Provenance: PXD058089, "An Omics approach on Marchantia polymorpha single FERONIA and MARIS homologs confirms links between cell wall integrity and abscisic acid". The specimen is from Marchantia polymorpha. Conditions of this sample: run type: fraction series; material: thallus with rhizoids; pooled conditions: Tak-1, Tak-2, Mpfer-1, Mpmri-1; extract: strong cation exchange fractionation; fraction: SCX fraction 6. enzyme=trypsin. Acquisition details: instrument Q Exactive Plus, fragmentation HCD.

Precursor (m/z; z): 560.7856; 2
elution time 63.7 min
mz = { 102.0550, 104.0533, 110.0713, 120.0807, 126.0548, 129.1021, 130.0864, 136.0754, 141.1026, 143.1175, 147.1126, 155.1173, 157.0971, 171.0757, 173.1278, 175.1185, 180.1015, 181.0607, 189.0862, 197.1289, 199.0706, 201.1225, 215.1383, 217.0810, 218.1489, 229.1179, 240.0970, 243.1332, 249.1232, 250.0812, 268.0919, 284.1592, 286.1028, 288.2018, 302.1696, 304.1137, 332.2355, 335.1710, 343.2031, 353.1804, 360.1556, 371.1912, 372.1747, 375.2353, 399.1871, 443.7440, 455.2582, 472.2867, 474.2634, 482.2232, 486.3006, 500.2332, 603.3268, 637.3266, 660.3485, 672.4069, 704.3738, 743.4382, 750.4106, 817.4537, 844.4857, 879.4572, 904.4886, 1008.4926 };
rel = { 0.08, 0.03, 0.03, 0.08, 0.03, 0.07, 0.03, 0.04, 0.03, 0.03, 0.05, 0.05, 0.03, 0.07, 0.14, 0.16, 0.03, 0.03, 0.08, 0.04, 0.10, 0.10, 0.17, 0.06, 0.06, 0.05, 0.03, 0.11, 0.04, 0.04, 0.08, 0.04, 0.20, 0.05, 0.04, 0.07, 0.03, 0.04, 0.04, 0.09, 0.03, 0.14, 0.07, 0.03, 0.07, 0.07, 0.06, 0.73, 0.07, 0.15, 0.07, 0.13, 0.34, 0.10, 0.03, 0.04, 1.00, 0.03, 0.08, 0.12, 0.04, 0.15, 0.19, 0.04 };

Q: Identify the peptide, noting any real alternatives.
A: ESSITMPSIR, probability 99%

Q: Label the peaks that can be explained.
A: y6+ 704.3738; y4+ 472.2867; y5+ 603.3268; b3-H2O+ 286.1028; y8+ 904.4886; int(IT) 215.1383; y1+ 175.1185; int(SI-CO) 173.1278; b5-H2O+ 500.2332; y7+ 817.4537; b2-H2O+ 199.0706; int(SI) 201.1225; a2+ 189.0862; a1+ 102.0550; y8-H2O++ 443.7440; b3+ 304.1137; b4-H2O+ 399.1871; y4-NH3+ 455.2582; b2+ 217.0810; y2+ 288.2018; y5++ 302.1696; int(IT-H2O) 197.1289; y3+ 375.2353; imm(M) 104.0533
Another precursor seems to contribute: LEELYGEIR (2+, m/z 561.30): b2+ 243.1332; b3+ 372.1747; y4+ 474.2634; y5+ 637.3266; y6+ 750.4106; y7+ 879.4572; y8+ 1008.4926